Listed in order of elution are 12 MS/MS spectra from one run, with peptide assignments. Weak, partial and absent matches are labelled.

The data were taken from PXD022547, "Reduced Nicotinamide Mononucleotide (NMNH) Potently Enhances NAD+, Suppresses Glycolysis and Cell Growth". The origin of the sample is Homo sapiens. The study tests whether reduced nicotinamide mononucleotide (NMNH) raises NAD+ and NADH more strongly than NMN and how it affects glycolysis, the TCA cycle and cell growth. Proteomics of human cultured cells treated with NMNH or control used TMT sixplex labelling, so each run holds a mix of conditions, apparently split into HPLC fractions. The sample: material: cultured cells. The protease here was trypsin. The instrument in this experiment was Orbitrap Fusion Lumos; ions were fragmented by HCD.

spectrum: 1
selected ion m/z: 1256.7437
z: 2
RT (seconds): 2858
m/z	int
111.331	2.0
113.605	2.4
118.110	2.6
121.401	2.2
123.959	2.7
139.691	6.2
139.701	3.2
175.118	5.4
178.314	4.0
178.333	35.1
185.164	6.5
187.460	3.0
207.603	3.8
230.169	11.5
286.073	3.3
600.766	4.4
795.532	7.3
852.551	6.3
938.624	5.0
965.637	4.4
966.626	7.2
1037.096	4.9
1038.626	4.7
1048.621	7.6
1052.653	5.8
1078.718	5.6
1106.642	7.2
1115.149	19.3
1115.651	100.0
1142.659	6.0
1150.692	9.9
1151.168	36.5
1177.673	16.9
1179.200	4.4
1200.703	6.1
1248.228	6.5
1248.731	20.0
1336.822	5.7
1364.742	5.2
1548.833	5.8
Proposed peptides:
1. IVAPGK(tmt)GILAADESTGSIAK(tmt)R	probable
Annotated peaks: 175.118 y1 | 1048.621 y8 | 1177.673 y9 | 1115.149 y18(2+) | 1150.692 y19(2+) | 795.532 b6 | 852.551 b7 | 965.637 b8 | 1078.718 b9 | 1106.642 y18-17(2+) | 185.164 a2 | 1248.228 parent-17(2+) | 230.169 tag ion

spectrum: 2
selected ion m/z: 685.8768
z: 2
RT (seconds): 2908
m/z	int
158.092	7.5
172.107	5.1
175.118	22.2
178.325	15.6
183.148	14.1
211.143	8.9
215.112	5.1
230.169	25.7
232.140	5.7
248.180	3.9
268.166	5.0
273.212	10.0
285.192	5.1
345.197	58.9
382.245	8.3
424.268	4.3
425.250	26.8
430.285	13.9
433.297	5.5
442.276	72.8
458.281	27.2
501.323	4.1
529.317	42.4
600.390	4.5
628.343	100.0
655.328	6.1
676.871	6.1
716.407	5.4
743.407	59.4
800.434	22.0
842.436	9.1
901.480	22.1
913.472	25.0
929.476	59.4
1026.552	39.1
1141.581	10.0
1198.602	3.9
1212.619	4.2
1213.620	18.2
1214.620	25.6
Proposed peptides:
1. (tmt)-DIAVDGEPLGR	confident
Cleavage: one end was not made by the enzyme
Annotated peaks: 175.118 y1 | 232.140 y2 | 442.276 y4 | 628.343 y6 | 842.436 y8 | 913.472 y9 | 1026.552 y10 | 345.197 b1 | 458.281 b2 | 529.317 b3 | 743.407 b5 | 800.434 b6 | 929.476 b7 | 158.092 y1-17 | 215.112 y2-17 | 424.268 y4-18 | 425.250 y4-17 | 430.285 a2 | 501.323 a3 | 901.480 a7 | 676.871 parent-18(2+) | 183.148 internal PL-28 | 211.143 internal PL | 268.166 internal PLG | 230.169 tag ion

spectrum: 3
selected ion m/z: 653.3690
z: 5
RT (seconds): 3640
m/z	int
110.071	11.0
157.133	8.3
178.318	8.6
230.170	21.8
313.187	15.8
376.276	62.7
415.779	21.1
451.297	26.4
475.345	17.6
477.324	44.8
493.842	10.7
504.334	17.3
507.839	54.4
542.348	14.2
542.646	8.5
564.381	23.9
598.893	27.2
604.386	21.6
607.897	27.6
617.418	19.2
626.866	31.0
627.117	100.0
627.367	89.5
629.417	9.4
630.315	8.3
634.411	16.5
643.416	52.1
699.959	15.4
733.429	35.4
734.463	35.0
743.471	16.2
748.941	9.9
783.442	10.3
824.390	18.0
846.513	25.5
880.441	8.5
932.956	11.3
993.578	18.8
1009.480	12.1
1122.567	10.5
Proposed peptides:
1. (tmt)-KK(tmt)DALLSALSIQNYHLEC(cam)NETK(tmt)	probable
2. K(tmt)K(tmt)DALLSALSIQNYHLEC(cam)NETK(tmt)	unlikely
Annotated peaks for the first candidate: 376.276 y1 | 477.324 y2 | 880.441 y5 | 1009.480 y6 | 1122.567 y7 | 630.315 y8(2+) | 932.956 y13(2+) | 415.779 b3(2+) | 451.297 b4(2+) | 507.839 b5(2+) | 564.381 b6(2+) | 607.897 b7(2+) | 643.416 b8(2+) | 699.959 b9(2+) | 743.471 b10(2+) | 824.390 y11-17(2+) | 598.893 b7-18(2+) | 634.411 b8-18(2+) | 734.463 b10-18(2+) | 110.071 immonium H | 230.170 tag ion

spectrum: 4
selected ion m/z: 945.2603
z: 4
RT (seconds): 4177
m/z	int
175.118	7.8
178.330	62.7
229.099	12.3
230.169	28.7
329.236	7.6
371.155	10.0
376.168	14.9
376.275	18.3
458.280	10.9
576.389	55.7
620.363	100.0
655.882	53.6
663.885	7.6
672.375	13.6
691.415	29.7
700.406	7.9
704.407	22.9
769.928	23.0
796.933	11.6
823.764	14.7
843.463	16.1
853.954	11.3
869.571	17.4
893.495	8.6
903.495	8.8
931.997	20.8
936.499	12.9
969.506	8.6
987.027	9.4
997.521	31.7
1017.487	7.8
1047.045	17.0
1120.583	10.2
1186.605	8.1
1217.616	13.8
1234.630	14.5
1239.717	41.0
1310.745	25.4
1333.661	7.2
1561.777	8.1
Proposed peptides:
1. (tmt)-RVIISAPSADAPMFVMGVNHEK(tmt)YDN(deam)SLK(tmt)	confident
Annotated peaks: 376.275 y1 | 576.389 y3 | 691.415 y4 | 969.506 y6 | 663.885 y7(2+) | 796.933 y9(2+) | 853.954 y10(2+) | 903.495 y11(2+) | 931.997 y12(2+) | 997.521 y13(2+) | 1047.045 y14(2+) | 1120.583 y15(2+) | 1234.630 y17(2+) | 869.571 b6 | 1239.717 b10 | 620.363 b10(2+) | 1310.745 b11 | 655.882 b11(2+) | 704.407 b12(2+) | 769.928 b13(2+) | 843.463 b14(2+) | 987.027 b17(2+) | 1217.616 b21-18(2+) | 229.099 internal PM | 371.155 internal PSAD | 376.168 internal PMF | 230.169 tag ion

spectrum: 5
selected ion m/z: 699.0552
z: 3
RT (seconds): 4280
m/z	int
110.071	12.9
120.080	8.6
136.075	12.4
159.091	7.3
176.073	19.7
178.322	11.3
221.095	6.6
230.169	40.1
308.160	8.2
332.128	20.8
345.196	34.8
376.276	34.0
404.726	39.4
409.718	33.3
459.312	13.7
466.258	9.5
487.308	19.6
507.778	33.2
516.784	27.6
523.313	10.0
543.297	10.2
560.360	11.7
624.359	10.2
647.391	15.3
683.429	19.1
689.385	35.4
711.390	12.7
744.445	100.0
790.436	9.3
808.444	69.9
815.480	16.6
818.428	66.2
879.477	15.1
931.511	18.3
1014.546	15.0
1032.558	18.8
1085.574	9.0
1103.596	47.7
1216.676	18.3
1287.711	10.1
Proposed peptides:
1. (tmt)-MQK(lac)EITALAPSTM(ox)K(tmt)	likely
Annotated peaks: 376.276 y1 | 523.313 y2 | 624.359 y3 | 711.390 y4 | 808.444 y5 | 404.726 y5(2+) | 879.477 y6 | 689.385 b3 | 345.196 b3(2+) | 818.428 b4 | 409.718 b4(2+) | 931.511 b5 | 466.258 b5(2+) | 1032.558 b6 | 516.784 b6(2+) | 1103.596 b7 | 1216.676 b8 | 1287.711 b9 | 459.312 y2-64 | 560.360 y3-64 | 647.391 y4-64 | 744.445 y5-64 | 790.436 y5-18 | 815.480 y6-64 | 1014.546 b6-18 | 507.778 b6-18(2+) | 543.297 b7-18(2+) | 230.169 tag ion

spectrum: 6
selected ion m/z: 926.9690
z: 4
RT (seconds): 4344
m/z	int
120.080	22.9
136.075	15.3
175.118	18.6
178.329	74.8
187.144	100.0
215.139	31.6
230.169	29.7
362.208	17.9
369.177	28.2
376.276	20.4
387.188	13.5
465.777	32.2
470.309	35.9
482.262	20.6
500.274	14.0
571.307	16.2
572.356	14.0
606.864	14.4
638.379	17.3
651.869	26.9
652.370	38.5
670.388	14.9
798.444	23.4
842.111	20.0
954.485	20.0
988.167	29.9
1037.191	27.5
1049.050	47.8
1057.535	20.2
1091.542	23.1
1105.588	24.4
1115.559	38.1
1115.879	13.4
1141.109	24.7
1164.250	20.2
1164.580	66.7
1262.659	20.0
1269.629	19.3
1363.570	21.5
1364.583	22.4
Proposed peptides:
1. TIFAYFTGSK(tmt)DAGGK(tmt)SWC(cam)PDC(cam)VQAEPVVR	probable
Annotated peaks: 175.118 y1 | 470.309 y4 | 670.388 y6 | 798.444 y7 | 1057.535 y9 | 1269.629 y11 | 954.485 y22(3+) | 988.167 y23(3+) | 1037.191 y24(3+) | 1091.542 y25(3+) | 1164.250 y27(3+) | 215.139 b2 | 362.208 b3 | 652.370 y6-18 | 187.144 a2 | 120.080 immonium F | 136.075 immonium Y | 230.169 tag ion | 1164.580 y27(3+)+i

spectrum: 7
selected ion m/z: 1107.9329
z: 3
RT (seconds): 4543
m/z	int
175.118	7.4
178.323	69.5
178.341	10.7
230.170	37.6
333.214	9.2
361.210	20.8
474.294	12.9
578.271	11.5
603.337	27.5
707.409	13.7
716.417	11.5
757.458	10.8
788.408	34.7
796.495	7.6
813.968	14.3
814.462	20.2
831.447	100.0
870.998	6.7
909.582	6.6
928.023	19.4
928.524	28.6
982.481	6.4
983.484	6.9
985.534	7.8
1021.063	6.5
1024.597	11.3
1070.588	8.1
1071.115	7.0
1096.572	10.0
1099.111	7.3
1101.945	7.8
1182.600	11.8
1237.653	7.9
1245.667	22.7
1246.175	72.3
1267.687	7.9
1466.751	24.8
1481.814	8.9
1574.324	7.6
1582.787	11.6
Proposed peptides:
1. (tmt)-MLEIDPQK(tmt)VNIN(deam)GGAVSLGHPIGMSGAR picked at isotope +1	likely
2. (tmt)-MLEIDPQK(tmt)VN(deam)INGGAVSLGHPIGMSGAR picked at isotope +1	unlikely
Annotated peaks for the first candidate: 175.118 y1 | 578.271 y6 | 788.408 y8 | 982.481 y10 | 1182.600 y12 | 1466.751 y16 | 1245.667 y23(2+) | 361.210 b1 | 474.294 b2 | 603.337 b3 | 716.417 b4 | 831.447 b5 | 707.409 b8(2+) | 813.968 b10(2+) | 928.023 b12(2+) | 333.214 a1 | 230.170 tag ion | 814.462 b10(2+)+i | 928.524 b12(2+)+i | 983.484 y10+i | 1246.175 y23(2+)+i

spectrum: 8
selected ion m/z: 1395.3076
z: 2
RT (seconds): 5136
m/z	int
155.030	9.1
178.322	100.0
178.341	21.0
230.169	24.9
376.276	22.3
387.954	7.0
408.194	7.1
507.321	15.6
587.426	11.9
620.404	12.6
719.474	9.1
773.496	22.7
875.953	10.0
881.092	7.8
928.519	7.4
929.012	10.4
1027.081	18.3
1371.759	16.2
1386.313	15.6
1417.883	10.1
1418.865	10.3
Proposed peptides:
1. (tmt)-K(tmt)GEPVSAEDLGVSGALTVLMK(tmt) picked at isotope +1	probable
Annotated peaks: 376.276 y1 | 507.321 y2 | 620.404 y3 | 719.474 y4 | 1417.883 y12 | 773.496 b3 | 1371.759 b9 | 928.519 b15(2+) | 1386.313 parent-17(2+) | 230.169 tag ion | 929.012 b15(2+)+i

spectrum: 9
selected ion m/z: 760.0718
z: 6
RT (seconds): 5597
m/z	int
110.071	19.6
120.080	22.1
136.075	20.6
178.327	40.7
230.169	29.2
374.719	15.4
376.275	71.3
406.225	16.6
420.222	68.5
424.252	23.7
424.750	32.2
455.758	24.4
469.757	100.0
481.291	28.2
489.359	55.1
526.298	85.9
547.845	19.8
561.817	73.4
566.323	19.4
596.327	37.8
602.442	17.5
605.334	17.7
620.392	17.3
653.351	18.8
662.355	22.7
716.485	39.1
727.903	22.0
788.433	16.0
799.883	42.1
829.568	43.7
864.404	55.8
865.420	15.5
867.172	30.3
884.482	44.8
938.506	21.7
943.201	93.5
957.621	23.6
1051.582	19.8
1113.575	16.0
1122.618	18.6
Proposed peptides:
1. (tmt)-QAHLC(cam)VLASNC(cam)DEPMYVK(tmt)LVEALC(cam)AEHQINLIK(tmt) picked at isotope +1	confident
Annotated peaks: 376.275 y1 | 489.359 y2 | 602.442 y3 | 716.485 y4 | 829.568 y5 | 957.621 y6 | 547.845 y7(2+) | 727.903 y10(2+) | 884.482 y13(2+) | 867.172 y18(3+) | 943.201 y20(3+) | 566.323 b3 | 420.222 b5(2+) | 938.506 b6 | 469.757 b6(2+) | 1051.582 b7 | 526.298 b7(2+) | 1122.618 b8 | 561.817 b8(2+) | 605.334 b9(2+) | 662.355 b10(2+) | 799.883 b12(2+) | 864.404 b13(2+) | 596.327 b9-18(2+) | 653.351 b10-18(2+) | 620.392 internal YVK(tmt) | 110.071 immonium H | 136.075 immonium Y | 230.169 tag ion

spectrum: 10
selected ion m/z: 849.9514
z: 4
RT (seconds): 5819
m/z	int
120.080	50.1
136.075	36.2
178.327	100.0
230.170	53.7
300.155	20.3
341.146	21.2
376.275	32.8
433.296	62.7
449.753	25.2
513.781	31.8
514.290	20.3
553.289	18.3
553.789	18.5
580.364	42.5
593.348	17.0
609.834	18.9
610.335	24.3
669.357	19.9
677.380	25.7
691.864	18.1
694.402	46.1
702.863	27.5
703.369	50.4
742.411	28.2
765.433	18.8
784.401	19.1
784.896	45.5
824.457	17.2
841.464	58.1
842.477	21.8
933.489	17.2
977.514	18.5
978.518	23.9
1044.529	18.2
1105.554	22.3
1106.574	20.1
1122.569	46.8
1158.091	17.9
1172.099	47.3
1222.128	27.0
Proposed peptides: none found

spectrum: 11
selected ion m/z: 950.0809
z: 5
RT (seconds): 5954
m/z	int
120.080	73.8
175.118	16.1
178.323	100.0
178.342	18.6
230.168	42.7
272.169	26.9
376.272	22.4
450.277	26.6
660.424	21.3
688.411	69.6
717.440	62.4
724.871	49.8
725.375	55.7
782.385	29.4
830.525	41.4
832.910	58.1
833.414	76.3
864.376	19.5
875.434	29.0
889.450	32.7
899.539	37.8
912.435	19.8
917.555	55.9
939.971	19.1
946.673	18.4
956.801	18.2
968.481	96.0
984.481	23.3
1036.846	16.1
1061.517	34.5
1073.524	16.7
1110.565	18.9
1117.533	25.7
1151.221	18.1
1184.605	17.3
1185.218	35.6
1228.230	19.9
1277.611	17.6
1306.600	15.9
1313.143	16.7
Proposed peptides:
1. (tmt)-LFIGGLSFETTDESLRSHFEQWGTLTDC(cam)VVMRDPNTK(tmt) picked at isotope +1	probable
Annotated peaks: 376.272 y1 | 688.411 y4 | 724.871 y10(2+) | 782.385 y11(2+) | 832.910 y12(2+) | 889.450 y13(2+) | 939.971 y14(2+) | 968.481 y15(2+) | 1061.517 y16(2+) | 1117.533 y26(3+) | 1151.221 y27(3+) | 660.424 b4 | 717.440 b5 | 830.525 b6 | 917.555 b7 | 1110.565 b18(2+) | 875.434 b21(3+) | 899.539 b7-18 | 120.080 immonium F | 230.168 tag ion | 725.375 y10(2+)+i | 833.414 y12(2+)+i

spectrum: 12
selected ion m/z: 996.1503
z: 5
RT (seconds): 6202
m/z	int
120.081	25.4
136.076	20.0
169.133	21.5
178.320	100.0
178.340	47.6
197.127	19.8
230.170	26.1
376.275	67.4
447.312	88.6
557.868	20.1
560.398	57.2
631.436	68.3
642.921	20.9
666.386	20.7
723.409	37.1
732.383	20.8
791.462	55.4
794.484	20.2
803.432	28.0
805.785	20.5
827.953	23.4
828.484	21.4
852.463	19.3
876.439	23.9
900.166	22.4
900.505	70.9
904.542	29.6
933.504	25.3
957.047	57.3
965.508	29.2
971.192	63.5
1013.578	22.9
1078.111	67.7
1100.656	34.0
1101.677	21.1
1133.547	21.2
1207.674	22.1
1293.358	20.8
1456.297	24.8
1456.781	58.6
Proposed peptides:
1. (tmt)-SK(tmt)DIVLVAYSALGSHREEPWVDPNSPVLLEDPVLC(cam)ALAK(tmt) picked at isotope +1	probable
Annotated peaks: 376.275 y1 | 447.312 y2 | 560.398 y3 | 631.436 y4 | 791.462 y5 | 904.542 y6 | 1100.656 y8 | 557.868 b6(2+) | 642.921 b8(2+) | 1207.674 b18(2+) | 1456.297 b22(2+) | 971.192 b22(3+) | 794.484 b11-18(2+) | 169.133 internal PV-28 | 197.127 internal PV | 136.076 immonium Y | 230.170 tag ion